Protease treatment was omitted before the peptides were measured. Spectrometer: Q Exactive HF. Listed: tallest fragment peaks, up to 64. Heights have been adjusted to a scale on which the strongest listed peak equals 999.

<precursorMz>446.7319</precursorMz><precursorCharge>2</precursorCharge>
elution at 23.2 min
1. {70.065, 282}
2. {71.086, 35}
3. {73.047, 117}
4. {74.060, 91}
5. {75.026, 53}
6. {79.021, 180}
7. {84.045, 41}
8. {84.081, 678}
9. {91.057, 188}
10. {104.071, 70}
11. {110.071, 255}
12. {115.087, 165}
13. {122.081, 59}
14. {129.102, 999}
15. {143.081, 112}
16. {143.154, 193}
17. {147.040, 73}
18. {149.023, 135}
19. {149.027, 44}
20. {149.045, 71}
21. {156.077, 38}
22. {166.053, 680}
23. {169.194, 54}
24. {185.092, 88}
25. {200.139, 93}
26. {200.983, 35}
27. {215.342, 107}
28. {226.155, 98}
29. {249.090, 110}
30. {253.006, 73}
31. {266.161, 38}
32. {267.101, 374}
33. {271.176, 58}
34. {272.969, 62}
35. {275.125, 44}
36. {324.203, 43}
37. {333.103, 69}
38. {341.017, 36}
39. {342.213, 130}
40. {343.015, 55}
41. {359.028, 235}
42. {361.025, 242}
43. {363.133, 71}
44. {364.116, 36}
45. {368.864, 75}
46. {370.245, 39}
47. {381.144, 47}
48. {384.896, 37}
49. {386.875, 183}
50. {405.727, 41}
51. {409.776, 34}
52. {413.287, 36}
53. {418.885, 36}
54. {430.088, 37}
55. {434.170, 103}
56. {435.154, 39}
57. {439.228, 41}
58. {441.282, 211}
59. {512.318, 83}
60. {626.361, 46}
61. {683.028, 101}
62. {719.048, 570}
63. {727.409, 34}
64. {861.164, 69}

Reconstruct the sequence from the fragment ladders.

The uncharged mass of the precursor at m/z 446.7319 (2+) is 891.449 Da.

From the C-terminus, the y series, with water plus one proton (19.018) as its origin:
y1 166.053: +147.035 = M(+15.99)
y2 267.101: +101.048 = T
y3 381.144: +114.043 = N
Spacing between the final y ion and MH+: 511.31 = unidentified residues

b fragments, read from the N-terminus, starting with one proton (1.007):
b2 143.081: +142.074 = possibly A + A
b3 271.176: +128.095 = K
b4 342.213: +71.037 = A
b5 441.282: +99.069 = V
b6 512.318: +71.036 = A
b7 626.361: +114.043 = N
b8 727.409: +101.048 = T
Going from the last b ion to the whole peptide (MH+ minus water): 147.04 = M(+15.99)

The steps fix [142.074]KAVANTM(+15.99), where a mass stands for residues that they leave open.

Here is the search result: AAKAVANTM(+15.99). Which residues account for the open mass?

142.074 Da is AA, whose residues add up to 142.074.
Calculated mass 891.448 Da; observed 891.449 Da.

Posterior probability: 0.99
Fragment matches: y1 166.053, y2 267.101, y3 381.144, b2 143.081, b3 271.176, b4 342.213, b5 441.282, b6 512.318, b7 626.361, b8 727.409, y2-H2O 249.090, y3-H2O 363.133, y3-NH3 364.116, y4-H2O 434.170, y4-NH3 435.154, b4-H2O 324.203, a2 115.087, a5 413.287, AKAV internal 370.245, immonium T 74.060, immonium K-NH3 84.081